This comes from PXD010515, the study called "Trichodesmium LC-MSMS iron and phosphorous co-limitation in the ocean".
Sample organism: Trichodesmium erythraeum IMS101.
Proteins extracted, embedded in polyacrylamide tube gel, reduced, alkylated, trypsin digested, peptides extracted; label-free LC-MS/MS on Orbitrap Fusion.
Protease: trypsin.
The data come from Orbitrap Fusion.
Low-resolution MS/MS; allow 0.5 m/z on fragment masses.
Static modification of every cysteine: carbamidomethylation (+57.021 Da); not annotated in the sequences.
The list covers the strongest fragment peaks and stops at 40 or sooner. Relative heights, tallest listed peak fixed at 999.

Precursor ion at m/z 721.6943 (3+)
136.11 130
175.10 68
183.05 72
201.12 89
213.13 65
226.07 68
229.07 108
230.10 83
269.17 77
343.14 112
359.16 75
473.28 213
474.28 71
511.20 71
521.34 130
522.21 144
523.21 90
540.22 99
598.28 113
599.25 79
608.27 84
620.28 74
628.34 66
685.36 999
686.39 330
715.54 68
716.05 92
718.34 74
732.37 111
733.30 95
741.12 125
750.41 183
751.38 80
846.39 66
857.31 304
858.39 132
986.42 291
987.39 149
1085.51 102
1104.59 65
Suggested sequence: QTFYPLLGGTVEGDPDNALR
Probability correct: 0.99
Next best: none
Modified residues: none; Formula: C96H147N25O32; Error: -1.5 ppm; Explained intensity: 69%; Cleavages seen: 8 of 19; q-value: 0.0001; Organism: Trichodesmium erythraeum; Order not fixed by the main ion series: Q1-Y4, P5-L6, L7-T10, G13-D14, P15-D16, N17-L19
Ion assignments:
  685.36 y6
  686.39 y6 iso1
  857.31 y8
  986.42 y9
  473.28 y4
  750.41 b6
  987.39 y9 iso1
  522.21 b4-H2O
  858.39 y8 iso1
  136.11 imm Y
  343.14 y6++
  732.37 b6-H2O
  1085.51 y10
  540.22 b4
  716.05 parent-H2O+++
  751.38 b6 iso1
  620.28 b5-NH3
  474.28 y4 iso1
  175.10 y1
  213.13 b2-NH3